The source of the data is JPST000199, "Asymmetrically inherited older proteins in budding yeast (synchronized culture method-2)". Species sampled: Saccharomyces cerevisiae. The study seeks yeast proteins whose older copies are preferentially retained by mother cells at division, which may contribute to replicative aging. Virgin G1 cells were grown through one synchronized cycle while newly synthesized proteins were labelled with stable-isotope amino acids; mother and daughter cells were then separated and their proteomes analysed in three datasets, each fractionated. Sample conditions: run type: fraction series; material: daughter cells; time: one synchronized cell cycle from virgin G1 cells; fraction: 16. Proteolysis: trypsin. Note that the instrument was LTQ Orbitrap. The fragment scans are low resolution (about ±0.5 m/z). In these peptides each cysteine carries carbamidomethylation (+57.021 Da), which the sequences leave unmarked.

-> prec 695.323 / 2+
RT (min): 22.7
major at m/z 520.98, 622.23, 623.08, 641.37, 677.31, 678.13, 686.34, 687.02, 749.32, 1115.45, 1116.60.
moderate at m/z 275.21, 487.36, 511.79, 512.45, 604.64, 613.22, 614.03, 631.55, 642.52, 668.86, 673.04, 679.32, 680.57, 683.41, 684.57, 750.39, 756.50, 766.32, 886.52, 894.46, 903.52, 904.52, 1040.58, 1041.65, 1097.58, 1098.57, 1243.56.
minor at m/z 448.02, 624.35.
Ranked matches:
1. WYHFDHNDKK [0.99]
Modified residues: none; Elemental formula: C65H84N18O17; Matched intensity: 59%; Bond coverage: 6 of 9; From protein: Proteasome subunit beta type-6 (PRE7, P23724); Residues: 93-102; Protein's organism: Saccharomyces cerevisiae; Order not fixed by the main ion series: W1-Y2, H6-D8
Peak annotations: y2+ (275.21), y5+ (641.37), y6+ (756.50), y7+ (903.52), y8+ (1040.58), y8++ (520.98), b5+ (749.32), b8+ (1115.45), b9+ (1243.56), b9++ (622.23), y5-NH3+ (624.35), y8-H2O++ (511.79), b8-H2O+ (1097.58), b8-NH3+ (1098.57), b3+ or y4-NH3+ (487.36), prec-H2O++ (686.34), y5+ M+1 (642.52), b5+ M+1 (750.39), y7+ M+1 (904.52), y8+ M+1 (1041.65), b8+ M+1 (1116.60)